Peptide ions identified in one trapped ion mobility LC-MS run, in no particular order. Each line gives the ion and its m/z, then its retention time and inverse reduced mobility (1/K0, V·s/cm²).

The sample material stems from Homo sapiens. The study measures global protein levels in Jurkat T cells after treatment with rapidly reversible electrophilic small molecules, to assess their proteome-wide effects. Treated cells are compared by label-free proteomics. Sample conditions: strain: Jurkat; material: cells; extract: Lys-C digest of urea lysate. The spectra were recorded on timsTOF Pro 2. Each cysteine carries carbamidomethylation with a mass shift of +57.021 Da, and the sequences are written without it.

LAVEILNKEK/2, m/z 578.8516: 26.8 min, 1/K0 0.924
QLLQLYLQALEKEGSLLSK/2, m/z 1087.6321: 50.4 min, 1/K0 1.267
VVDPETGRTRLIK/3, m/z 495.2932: 20.7 min, 1/K0 0.764
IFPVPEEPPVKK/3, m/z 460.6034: 29.0 min, 1/K0 0.760
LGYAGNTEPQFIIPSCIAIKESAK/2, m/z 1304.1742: 39.3 min, 1/K0 1.268
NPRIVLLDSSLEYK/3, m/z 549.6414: 34.7 min, 1/K0 0.808
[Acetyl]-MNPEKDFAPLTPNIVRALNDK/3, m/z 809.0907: 43.2 min, 1/K0 1.035
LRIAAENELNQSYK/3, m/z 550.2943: 26.5 min, 1/K0 0.772
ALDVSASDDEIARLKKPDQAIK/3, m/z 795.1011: 28.3 min, 1/K0 1.029
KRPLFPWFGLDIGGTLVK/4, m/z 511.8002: 45.5 min, 1/K0 0.792
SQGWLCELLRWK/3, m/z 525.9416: 45.4 min, 1/K0 0.774
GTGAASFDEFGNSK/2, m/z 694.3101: 27.6 min, 1/K0 0.931
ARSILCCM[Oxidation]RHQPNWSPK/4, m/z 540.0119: 21.0 min, 1/K0 0.806
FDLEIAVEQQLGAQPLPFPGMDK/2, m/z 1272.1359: 51.3 min, 1/K0 1.265
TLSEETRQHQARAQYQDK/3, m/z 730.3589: 14.7 min, 1/K0 0.880
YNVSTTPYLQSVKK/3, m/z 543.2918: 27.2 min, 1/K0 0.846
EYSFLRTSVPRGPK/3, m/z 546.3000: 27.3 min, 1/K0 0.820
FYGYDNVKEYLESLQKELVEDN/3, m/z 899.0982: 50.2 min, 1/K0 0.969
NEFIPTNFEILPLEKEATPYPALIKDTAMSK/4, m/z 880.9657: 45.8 min, 1/K0 1.064